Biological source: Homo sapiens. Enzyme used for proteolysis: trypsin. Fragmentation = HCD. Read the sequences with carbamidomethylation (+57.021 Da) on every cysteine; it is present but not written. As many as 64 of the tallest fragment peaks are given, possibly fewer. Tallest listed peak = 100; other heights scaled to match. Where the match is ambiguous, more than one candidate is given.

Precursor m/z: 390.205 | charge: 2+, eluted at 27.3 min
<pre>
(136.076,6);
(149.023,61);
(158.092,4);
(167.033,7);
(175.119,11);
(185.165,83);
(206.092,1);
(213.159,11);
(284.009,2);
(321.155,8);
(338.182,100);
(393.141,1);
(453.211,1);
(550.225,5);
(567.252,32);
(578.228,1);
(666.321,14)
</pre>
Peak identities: {"175.119": "y1 +R", "338.182": "y2 +Y", "453.211": "y3 +D", "567.252": "y4 +N", "666.321": "y5 +V", "213.159": "b2 +LV", "158.092": "y1-NH3", "321.155": "y2-NH3", "550.225": "y4-NH3", "185.165": "a2", "393.141": "NDY internal", "136.076": "immonium Y"}
Sequence: LVNDYR [99%]
Formula: C34H54N10O11
Calculated monoisotopic mass: 778.3974 Da
Share of listed intensity explained: 79%
From protein: DNA repair protein XRCC2 (XRCC2, O43543)
Order not shown by the fragments: none